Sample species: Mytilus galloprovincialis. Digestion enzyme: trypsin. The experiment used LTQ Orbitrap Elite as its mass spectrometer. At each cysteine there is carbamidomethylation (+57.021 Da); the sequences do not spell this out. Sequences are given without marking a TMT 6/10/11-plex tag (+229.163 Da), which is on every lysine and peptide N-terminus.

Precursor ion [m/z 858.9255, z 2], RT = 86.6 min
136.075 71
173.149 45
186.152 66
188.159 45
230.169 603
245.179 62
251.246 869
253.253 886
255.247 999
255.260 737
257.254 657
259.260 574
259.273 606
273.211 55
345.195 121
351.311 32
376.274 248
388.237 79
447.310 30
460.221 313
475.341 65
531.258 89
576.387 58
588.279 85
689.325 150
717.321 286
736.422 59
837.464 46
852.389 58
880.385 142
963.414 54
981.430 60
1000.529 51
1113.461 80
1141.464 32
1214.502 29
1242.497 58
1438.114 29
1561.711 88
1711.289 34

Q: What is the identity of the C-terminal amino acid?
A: Lysine [K].

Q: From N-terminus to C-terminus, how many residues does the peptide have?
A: It has 11 residues.

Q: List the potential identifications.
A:
- DDAGEYTCTVK, probability 0.99

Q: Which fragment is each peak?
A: Y immonium 136.08, cleaved tag 230.17, b1 345.20, y1 376.27, b2 460.22, y2 475.34, b3 531.26, y3 576.39, b4 588.28, a5 689.33, b5 717.32, y4 736.42, y5 837.46, a6 852.39, b6 880.39, b7-H2O 963.41, b7 981.43, y6 1000.53, a8 1113.46, b8 1141.46, b9 1242.50